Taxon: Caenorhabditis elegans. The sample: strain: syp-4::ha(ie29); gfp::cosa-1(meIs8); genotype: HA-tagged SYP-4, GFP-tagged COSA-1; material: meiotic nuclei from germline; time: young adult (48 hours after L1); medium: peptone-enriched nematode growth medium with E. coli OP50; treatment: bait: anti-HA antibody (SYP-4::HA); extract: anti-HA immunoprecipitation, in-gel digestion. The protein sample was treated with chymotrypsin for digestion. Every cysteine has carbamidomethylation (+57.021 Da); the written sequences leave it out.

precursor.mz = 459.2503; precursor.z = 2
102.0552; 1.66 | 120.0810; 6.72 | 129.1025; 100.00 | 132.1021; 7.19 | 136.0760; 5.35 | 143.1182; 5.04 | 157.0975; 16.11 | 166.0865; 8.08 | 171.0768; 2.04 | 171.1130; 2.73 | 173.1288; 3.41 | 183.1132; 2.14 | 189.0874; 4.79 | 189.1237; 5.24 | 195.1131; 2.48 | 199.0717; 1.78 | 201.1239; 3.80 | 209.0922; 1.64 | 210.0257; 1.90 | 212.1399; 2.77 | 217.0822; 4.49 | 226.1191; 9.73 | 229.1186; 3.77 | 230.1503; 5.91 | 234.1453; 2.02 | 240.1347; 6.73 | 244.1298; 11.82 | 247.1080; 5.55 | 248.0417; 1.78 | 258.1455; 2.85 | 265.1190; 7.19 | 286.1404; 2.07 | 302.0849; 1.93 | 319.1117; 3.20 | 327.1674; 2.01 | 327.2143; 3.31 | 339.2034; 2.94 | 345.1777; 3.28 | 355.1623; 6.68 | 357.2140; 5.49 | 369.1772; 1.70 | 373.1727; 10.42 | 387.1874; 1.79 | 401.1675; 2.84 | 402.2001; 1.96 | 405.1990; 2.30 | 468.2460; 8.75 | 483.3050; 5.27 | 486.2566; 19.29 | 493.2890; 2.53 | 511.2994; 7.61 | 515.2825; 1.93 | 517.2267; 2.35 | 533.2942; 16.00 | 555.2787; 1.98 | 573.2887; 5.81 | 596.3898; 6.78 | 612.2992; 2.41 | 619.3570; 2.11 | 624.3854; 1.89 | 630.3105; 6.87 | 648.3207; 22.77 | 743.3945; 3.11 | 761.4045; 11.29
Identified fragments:
- imm. E, 102.0552
- a(2), 129.1025
- y(1), 132.1021
- b(2), 157.0975
- y(2)-H2O, 171.1130
- int(ES-CO), 189.0874
- y(2), 189.1237
- int(ES-H2O), 199.0717
- int(LD-CO), 201.1239
- int(ES), 217.0822
- int(LD), 229.1186
- int(DK), 244.1298
- y(3)-H2O, 258.1455
- int(KES-H2O), 327.1674
- int(KES), 345.1777
- int(DKE-H2O), 355.1623
- int(LDK), 357.2140
- int(DKE), 373.1727
- y(4)-H2O, 387.1874
- int(KESG), 402.2001
- y(4), 405.1990
- int(LDKE), 486.2566
- y(5)-H2O, 515.2825
- y(5), 533.2942
- y(6)-H2O, 630.3105
- y(6), 648.3207
- y(7)-H2O, 743.3945
- y(7), 761.4045
Likeliest peptide: GVLDKESGL, very strong
Mods: none
Monoisotopic mass: 916.4866 Da
Intensity explained: 66%
Bonds covered: 6 of 8
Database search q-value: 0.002
Source protein: Probable peroxiredoxin prdx-3 (prdx-3, Q21824)
Residues: 143-151
Precursor neutral mass: 916.486 Da
Order not shown by the fragments: G1-V2, E6-S7